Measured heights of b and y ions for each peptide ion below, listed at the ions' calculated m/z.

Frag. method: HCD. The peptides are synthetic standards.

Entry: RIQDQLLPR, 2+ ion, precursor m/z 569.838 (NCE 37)
175.1190; 37 "y_1"
270.1924; 6 "b_2"
272.1717; 40 "y_2"
321.1719; 6 "b_5(2+)"
385.2558; 9 "y_3"
398.2510; 9 "b_3"
498.3398; 9 "y_4"
513.2780; 100 "b_4"
626.3984; 94 "y_5"
641.3365; 46 "b_5"
741.4254; 14 "y_6"
754.4206; 46 "b_6"
867.5047; 40 "b_7"
869.4839; 26 "y_7"
964.5574; 6 "b_8"
982.5680; 26 "y_8"

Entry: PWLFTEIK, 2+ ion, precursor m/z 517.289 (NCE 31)
147.1128; 21 "y_1"
260.1969; 32 "y_2"
284.1393; 65 "b_2"
389.2395; 4 "y_3"
397.2234; 14 "b_3"
490.2871; 15 "y_4"
544.2918; 4 "b_4"
637.3555; 37 "y_5"
645.3395; 4 "b_5"
750.4396; 100 "y_6"
774.3821; 10 "b_6"
936.5189; 64 "y_7"

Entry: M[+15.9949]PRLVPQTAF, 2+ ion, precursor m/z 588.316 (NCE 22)
166.0863; 13 "y_1"
237.1234; 20 "y_2"
338.1711; 9 "y_3"
355.7045; 3 "b_6(2+)"
419.7338; 19 "b_7(2+)"
470.2577; 71 "b_8(2+)"
505.7762; 43 "b_9(2+)"
514.2806; 3 "b_4"
563.2824; 58 "y_5"
613.3490; 100 "b_5"
838.4604; 23 "b_7"
939.5081; 19 "b_8"
1010.5452; 6 "b_9"

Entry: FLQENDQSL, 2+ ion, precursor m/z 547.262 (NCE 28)
132.1019; 79 "y_1"
219.1339; 100 "y_2"
261.1598; 36 "b_2"
347.1925; 3 "y_3"
389.2183; 31 "b_3"
518.2609; 17 "b_4"
576.2624; 3 "y_5"
632.3038; 14 "b_5"
747.3308; 31 "b_6"
833.3635; 3 "y_7"
875.3893; 14 "b_7"
962.4214; 7 "b_8"

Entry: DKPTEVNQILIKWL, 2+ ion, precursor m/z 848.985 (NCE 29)
132.1019; 2 "y_1"
244.1292; 28 "b_2"
318.1812; 71 "y_2"
341.1819; 3 "b_3"
446.2762; 100 "y_3"
456.7247; 9 "b_8(2+)"
513.2667; 15 "b_9(2+)"
559.3602; 22 "y_4"
569.8088; 13 "b_10(2+)"
571.2722; 9 "b_5"
626.3508; 4 "b_11(2+)"
670.3406; 14 "b_6"
672.4443; 16 "y_5"
690.3983; 6 "b_12(2+)"
727.4243; 70 "y_12(2+)"
783.4379; 62 "b_13(2+)"
784.3835; 4 "b_7"
785.5284; 5 "y_6"
791.4718; 10 "y_13(2+)"
912.4421; 15 "b_8"
1025.5262; 34 "b_9"
1027.6299; 10 "y_8"
1126.6982; 7 "y_9"
1138.6102; 48 "b_10"
1251.6943; 58 "b_11"
1255.7408; 3 "y_10"
1356.7886; 5 "y_11"
1379.7893; 10 "b_12"
1453.8413; 19 "y_12"